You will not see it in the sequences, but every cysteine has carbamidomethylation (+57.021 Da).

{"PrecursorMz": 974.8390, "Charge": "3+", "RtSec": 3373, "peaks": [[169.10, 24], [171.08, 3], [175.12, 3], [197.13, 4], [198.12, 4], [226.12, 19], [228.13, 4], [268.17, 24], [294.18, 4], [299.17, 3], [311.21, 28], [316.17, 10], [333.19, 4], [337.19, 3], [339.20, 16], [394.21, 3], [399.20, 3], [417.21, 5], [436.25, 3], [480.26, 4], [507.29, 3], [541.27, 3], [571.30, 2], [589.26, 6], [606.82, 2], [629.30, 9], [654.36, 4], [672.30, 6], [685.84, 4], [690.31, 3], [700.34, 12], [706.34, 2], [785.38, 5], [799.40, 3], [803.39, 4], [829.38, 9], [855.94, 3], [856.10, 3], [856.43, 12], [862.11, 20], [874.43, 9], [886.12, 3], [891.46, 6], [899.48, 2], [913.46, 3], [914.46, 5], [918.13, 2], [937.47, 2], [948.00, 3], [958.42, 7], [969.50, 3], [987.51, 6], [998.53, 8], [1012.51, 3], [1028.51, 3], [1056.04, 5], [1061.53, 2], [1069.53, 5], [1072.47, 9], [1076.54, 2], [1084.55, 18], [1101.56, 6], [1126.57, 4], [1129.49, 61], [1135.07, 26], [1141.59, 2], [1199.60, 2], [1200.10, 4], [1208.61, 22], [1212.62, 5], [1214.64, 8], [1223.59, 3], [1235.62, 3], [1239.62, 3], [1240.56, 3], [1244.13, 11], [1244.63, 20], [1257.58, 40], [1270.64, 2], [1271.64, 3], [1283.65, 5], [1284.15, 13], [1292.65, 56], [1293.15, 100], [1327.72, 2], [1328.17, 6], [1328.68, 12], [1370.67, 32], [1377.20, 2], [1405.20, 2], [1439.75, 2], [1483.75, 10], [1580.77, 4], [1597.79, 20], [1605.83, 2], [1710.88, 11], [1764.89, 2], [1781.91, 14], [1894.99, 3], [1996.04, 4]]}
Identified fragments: 169.10 -> internal-PA, 175.12 -> y1, 226.12 -> internal-GPA, 228.13 -> internal-LN, 268.17 -> b3, 299.17 -> internal-ALN, 311.21 -> a4, 316.17 -> internal-PAF, 333.19 -> y3, 337.19 -> internal-PAPA, 339.20 -> b4, 417.21 -> internal-PAFT, 436.25 -> b5, 480.26 -> y4, 507.29 -> b6, 589.26 -> internal-PAFTGD, 629.30 -> y11^2+, 654.36 -> b7, 685.84 -> y12^2+, 700.34 -> y6, 799.40 -> y14^2+, 829.38 -> y7, 855.94 -> y15^2+, 891.46 -> y16^2+, 918.13 -> y26^3+, 948.00 -> y17^2+, 958.42 -> y8, 998.53 -> y18^2+, 1028.51 -> b11, 1056.04 -> y19^2+, 1072.47 -> y9, 1084.55 -> y20^2+, 1126.57 -> y21-NH3^2+, 1129.49 -> y10, 1135.07 -> y21^2+, 1141.59 -> b12, 1199.60 -> y22-H2O^2+, 1200.10 -> y22-NH3^2+, 1208.61 -> y22^2+, 1212.62 -> b13, 1235.62 -> y23-NH3^2+, 1240.56 -> y11-NH3, 1244.13 -> y23^2+, 1244.63 -> y23^2+ 13C, 1257.58 -> y11, 1283.65 -> y24-H2O^2+, 1284.15 -> y24-NH3^2+, 1292.65 -> y24^2+, 1293.15 -> y24^2+ 13C, 1328.17 -> y25^2+, 1328.68 -> y25^2+ 13C, 1370.67 -> y12, 1405.20 -> y27^2+, 1439.75 -> b15, 1483.75 -> y13, 1580.77 -> y14-NH3, 1597.79 -> y14, 1710.88 -> y15, 1764.89 -> y16-NH3, 1781.91 -> y16, 1894.99 -> y17, 1996.04 -> y18
Proposed sequence: IGPAPAFTGDTIALNIIKGNEEGYFGTR (confidence 99%)
Modifications: none | Elemental formula: C132H204N34O41 | Calculated mass: 2921.4923 Da | Explained intensity: 83% | Protein: Fibulin-2 (FBLN2, P98095) | Position in protein: 1106-1133 | Protein's organism: Homo sapiens | Observed mass: 2921.495 Da

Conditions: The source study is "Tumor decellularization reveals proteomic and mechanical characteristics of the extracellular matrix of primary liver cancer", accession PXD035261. This sample is of Homo sapiens origin. Digestion enzyme: trypsin. Setup: Orbitrap Fusion Lumos, HCD.